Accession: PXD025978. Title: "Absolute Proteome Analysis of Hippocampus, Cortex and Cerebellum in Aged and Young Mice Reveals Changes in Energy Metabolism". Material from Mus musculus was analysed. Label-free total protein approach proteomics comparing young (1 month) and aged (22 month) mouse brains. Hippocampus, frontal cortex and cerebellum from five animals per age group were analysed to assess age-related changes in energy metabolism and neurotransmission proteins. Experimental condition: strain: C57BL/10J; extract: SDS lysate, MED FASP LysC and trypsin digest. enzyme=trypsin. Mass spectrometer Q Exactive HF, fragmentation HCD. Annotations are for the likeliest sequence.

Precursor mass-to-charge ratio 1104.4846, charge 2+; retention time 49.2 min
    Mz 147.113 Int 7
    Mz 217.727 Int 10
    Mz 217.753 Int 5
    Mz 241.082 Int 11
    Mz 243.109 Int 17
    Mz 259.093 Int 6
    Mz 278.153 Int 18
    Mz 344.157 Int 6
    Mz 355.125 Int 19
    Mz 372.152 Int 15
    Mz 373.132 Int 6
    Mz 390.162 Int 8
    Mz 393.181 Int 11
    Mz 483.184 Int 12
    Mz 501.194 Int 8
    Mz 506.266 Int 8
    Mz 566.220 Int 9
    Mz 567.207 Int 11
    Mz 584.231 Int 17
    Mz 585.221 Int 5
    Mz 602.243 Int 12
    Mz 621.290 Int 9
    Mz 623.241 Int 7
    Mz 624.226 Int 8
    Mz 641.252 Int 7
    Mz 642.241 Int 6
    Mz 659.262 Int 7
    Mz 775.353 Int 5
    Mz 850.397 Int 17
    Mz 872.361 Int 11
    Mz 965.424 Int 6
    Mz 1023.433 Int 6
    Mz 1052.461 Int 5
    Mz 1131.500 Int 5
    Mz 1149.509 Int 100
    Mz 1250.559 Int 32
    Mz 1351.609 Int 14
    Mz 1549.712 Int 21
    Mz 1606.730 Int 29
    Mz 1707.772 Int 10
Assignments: 147.113 = y1 +K; 278.153 = y2 +M; 393.181 = y3 +D; 506.266 = y4 +L; 621.290 = y5 +D; 850.397 = y7 +TQ; 965.424 = y8 +D; 1052.461 = y9 +S; 1149.509 = y10 +P; 1250.559 = y11 +T; 1351.609 = y12 +T; 1549.712 = y14 +PT; 775.353 = y14++; 1606.730 = y15 +G; 1707.772 = y16 +T; 259.093 = b2 +EE; 373.132 = b3 +N; 501.194 = b4 +Q; 602.243 = b5 +T; 659.262 = b6 +G; 1131.500 = y10-H2O; 241.082 = b2-H2O; 355.125 = b3-H2O; 483.184 = b4-H2O; 584.231 = b5-H2O; 585.221 = b5-NH3; 641.252 = b6-H2O; 642.241 = b6-NH3; 243.109 = internal NQ; 344.157 = internal NQT; 372.152 = internal ENQ
Candidates, best first: {"EENQTGPTTTPSDTQDLDMK": 0.99}
PTMs: none
Monoisotopic mass: 2206.9536 Da
Precursor mass error: +0.5 ppm
Bonds covered: 16 of 19
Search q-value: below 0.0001
Protein: Paralemmin-1 (Palm, Q9Z0P4)
Position in protein: 354-373